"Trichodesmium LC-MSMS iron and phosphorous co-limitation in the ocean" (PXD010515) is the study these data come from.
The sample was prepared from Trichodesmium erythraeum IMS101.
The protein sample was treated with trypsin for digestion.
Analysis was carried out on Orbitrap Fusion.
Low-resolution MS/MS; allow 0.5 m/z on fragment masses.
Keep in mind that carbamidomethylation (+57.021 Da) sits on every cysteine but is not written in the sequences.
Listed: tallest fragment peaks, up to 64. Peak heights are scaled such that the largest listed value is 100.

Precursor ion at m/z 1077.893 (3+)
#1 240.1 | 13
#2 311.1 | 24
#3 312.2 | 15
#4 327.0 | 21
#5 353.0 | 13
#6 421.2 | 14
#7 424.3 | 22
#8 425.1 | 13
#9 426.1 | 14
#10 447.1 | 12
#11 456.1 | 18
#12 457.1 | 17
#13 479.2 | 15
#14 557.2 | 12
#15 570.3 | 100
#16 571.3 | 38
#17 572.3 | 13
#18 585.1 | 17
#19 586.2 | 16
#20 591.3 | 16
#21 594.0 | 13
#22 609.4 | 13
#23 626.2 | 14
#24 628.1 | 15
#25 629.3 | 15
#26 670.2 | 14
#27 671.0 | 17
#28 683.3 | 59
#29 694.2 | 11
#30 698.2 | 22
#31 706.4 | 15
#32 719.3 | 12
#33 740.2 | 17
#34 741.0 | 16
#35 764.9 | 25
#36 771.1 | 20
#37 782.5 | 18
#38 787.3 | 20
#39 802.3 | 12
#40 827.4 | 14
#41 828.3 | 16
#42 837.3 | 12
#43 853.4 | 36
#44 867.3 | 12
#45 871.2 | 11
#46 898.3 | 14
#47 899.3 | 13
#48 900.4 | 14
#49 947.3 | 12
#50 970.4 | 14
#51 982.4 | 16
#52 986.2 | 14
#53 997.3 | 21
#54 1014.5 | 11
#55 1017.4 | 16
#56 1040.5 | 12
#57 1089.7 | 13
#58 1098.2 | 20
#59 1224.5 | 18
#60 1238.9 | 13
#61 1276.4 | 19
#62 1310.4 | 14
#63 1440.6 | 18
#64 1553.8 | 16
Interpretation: SKLDEVDNIYDFIPTQEELEAVIPAAALK [high, 90%]
Modifications: none
Chemical formula: C146H231N33O49
Theoretical neutral mass: 3230.6598 Da
Intensity explained: 32%
Backbone bonds with an ion: 9 of 28
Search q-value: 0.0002
Protein match: Uncharacterized protein (Tery_2468, Q111Z6)
Observed mass: 3230.657 Da
Fragment matches:
y6	570.3
y7	683.3
y6 13C	571.3
y9	853.4
b3-H2O	311.1
b7	787.3
y8	782.5
y12	1224.5
y10	982.4
b4-H2O	426.1
y18++	970.4
b9	1014.5